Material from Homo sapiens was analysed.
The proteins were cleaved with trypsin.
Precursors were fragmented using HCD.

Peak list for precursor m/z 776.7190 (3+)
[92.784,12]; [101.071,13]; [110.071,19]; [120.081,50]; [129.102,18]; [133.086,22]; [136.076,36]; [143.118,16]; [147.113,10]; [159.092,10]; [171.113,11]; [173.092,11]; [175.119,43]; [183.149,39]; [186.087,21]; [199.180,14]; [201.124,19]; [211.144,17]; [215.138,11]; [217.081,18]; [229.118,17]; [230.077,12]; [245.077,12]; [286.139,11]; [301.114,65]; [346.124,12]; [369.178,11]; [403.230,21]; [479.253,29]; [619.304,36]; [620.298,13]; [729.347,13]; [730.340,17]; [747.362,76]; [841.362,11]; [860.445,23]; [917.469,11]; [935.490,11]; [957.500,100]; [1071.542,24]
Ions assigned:
175.119 → y(1) +R
403.230 → y(3) +VE
619.304 → y(5) +TD
747.362 → y(6) +Q
860.445 → y(7) +I
957.500 → y(8) +P
479.253 → y(8)(2+)
1071.542 → y(9) +N
186.087 → b(2) +AN
301.114 → b(3) +D
729.347 → y(6)-H2O
730.340 → y(6)-NH3
841.362 → b(8)-NH3
143.118 → internal GL-CO
171.113 → internal GL
183.149 → internal PI-CO
201.124 → internal DI-CO
211.144 → internal PI
215.138 → internal IT
217.081 → internal TD
229.118 → internal DI
230.077 → internal ND
245.077 → internal DE
286.139 → internal LDG
346.124 → internal TDE
101.071 → imm Q
Potential peptides: {"ANDITDEVLDGLNPIQTDVER with an M+1 precursor": 0.90}
Formula: C97H159N27O39
Protein's organism: Homo sapiens
Observed mass: 2327.135 Da (M+1 peak)
Residues the ladder does not order: A1-N2, I4-L12, T17-D18, V19-E20